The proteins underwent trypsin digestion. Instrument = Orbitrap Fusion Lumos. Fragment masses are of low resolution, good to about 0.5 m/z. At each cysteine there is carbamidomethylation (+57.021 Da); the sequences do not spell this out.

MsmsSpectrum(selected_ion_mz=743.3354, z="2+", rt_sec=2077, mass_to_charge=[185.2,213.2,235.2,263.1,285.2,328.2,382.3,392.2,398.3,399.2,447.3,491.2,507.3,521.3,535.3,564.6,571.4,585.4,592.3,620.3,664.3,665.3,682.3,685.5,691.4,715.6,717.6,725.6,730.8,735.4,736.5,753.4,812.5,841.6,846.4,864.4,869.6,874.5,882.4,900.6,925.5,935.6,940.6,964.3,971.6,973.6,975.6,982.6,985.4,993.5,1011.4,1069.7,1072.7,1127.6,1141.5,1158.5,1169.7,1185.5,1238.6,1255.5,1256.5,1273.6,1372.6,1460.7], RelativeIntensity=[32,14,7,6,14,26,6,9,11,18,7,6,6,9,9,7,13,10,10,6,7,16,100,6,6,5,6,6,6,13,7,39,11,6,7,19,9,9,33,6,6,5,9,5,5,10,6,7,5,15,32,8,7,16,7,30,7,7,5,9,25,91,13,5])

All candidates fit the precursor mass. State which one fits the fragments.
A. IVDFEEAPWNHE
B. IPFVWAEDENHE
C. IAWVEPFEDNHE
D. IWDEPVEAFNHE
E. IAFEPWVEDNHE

Answer: A
Counting the matched b and y ions gives 12 for A, 4 for B, 4 for C, 5 for D and 4 for E.

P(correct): 99%
Annotated peaks:
ion	m/z
y2	285.2
y3	399.2
y4	585.4
y5	682.3
y6	753.4
y7	882.4
y8	1011.4
y9	1158.5
y10	1273.6
y11	1372.6
b2	213.2
b3	328.2
y3-NH3	382.3
y5-H2O	664.3
y5-NH3	665.3
y7-H2O	864.4
y8-H2O	993.5
y9-NH3	1141.5
y10-H2O	1255.5
y10-NH3	1256.5
b9-H2O	1069.7
a2	185.2
a4	447.3